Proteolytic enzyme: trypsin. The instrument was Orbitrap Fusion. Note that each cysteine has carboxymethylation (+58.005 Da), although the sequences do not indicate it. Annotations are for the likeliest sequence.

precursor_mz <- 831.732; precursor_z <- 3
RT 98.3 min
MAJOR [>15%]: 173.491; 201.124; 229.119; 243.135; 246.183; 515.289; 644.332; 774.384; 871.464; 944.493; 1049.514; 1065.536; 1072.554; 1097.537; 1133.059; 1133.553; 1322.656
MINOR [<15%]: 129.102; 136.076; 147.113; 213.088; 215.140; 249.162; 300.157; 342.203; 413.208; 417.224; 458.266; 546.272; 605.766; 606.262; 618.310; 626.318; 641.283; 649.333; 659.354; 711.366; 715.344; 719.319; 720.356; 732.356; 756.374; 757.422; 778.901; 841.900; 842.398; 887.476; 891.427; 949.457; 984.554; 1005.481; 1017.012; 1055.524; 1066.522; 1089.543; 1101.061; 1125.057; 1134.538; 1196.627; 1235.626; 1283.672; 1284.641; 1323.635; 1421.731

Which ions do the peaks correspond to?
m/z 129.102: y1-18
m/z 147.113: y1
m/z 201.124: a2
m/z 213.088: int. PD
m/z 215.140: int. IE-28
m/z 229.119: b2
m/z 243.135: int. IE
m/z 246.183: y2
m/z 300.157: b3
m/z 413.208: int. PSLD
m/z 458.266: y4
m/z 515.289: y5
m/z 605.766: b11^2
m/z 626.318: y6-18
m/z 644.332: y6
m/z 649.333: int. PSLDVH
m/z 757.422: y7
m/z 841.900: y15^2
m/z 842.398: y15^2 13C
m/z 871.464: y8
m/z 891.427: y16^2
m/z 984.554: y9
m/z 1005.481: y18^2
m/z 1065.536: y20-64^2
m/z 1097.537: y20^2
m/z 1133.059: y21^2
m/z 1133.553: y21^2 13C
m/z 1196.627: y11
m/z 1283.672: y12

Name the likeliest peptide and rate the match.
  VEAPSLDVHM[Oxidation]DSPDINIEGPDVK, probability 0.99

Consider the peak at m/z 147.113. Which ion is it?
For m/z 147.113, the assignment is y1: the last residue (K), charge 1+.

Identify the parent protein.
Neuroblast differentiation-associated protein AHNAK (AHNAK, Q09666), residues 4949 to 4971.